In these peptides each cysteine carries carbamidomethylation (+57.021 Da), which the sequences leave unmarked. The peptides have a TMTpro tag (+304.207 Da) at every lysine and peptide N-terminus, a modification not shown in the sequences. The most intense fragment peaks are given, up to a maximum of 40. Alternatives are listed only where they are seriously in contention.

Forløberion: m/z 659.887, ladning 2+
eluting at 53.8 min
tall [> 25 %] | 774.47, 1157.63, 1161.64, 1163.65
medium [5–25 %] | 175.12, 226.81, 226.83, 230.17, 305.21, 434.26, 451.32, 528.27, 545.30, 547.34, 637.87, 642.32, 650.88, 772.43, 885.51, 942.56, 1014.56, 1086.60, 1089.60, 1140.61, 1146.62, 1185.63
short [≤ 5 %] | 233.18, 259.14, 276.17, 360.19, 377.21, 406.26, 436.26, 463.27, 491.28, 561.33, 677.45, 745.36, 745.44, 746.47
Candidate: ELLNPATTR
Confidence: 99%
Modified residues: only the fixed ones
Calculated monoisotopic mass: 1317.7577 Da
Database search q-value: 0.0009
Precursor neutral mass: 1317.759 Da
Order not shown by the fragments: L3-N4, P5-A6
Peak labels: 175.12 y1, 259.14 y2-17, 276.17 y2, 305.21 cleaved tag, 360.19 y3-17, 377.21 y3, 406.26 a1, 434.26 b1, 528.27 y5-17, 545.30 y5, 547.34 b2, 642.32 y6-17, 650.88 p-18^2, 746.47 a4, 772.43 y7, 774.47 b4, 885.51 y8, 942.56 b6

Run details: enzyme=trypsin. The instrument in this experiment was Orbitrap Fusion Lumos.